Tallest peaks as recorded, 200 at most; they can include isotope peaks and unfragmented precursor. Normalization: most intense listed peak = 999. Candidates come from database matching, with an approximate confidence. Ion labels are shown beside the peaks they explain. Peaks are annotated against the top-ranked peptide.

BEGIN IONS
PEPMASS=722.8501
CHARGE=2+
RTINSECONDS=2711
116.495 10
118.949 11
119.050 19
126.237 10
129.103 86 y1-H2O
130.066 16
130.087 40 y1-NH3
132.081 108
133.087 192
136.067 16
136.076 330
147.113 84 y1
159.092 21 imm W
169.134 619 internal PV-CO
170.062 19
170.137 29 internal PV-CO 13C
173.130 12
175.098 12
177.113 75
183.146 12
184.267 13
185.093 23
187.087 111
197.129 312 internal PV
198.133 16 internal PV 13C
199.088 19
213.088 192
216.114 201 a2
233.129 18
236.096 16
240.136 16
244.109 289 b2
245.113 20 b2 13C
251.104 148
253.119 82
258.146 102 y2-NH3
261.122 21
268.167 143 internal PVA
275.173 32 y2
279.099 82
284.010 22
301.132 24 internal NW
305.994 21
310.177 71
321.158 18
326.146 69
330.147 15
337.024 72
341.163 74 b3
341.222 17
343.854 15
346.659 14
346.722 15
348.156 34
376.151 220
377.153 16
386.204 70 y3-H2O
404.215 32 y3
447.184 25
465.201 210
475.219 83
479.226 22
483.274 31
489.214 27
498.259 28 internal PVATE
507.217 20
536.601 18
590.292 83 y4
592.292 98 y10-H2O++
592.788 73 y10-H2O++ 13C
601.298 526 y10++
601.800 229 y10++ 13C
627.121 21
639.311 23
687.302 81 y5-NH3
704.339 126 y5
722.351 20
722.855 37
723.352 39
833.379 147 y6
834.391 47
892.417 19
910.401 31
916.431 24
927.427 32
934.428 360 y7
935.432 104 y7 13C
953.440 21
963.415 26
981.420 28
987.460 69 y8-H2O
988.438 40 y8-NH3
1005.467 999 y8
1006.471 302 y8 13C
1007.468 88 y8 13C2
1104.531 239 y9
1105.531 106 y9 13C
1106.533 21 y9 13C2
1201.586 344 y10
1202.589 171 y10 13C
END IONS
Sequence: GWPVATENWEQK
Confidence: 99%
Modifications: none
Elemental formula: C66H93N17O20
Matched intensity: 68%
Bonds covered: 10 of 11
Source protein: Neprilysin (MME, P08473)
Location: 166-177
Order taken from the database: G1-W2

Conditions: Sample origin: Homo sapiens. The fragmentation method was HCD.